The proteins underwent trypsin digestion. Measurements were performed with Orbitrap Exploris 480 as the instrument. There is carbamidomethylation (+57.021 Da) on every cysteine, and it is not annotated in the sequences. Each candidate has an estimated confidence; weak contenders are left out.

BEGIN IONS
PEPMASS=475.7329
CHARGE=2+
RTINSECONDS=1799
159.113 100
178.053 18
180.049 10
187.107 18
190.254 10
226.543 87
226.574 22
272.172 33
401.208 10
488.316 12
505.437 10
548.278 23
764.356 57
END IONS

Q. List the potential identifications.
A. SVSEFEPR
Estimated confidence: 0.99

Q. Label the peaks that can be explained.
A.
272.17: y_2 +PR
401.21: y_3 +E
548.28: y_4 +F
764.36: y_6 +SE
187.11: b_2 +SV
159.11: a_2

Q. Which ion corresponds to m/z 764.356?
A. m/z 764.356 corresponds to y_6, i.e. the last 6 residues (SEFEPR), charge 1+.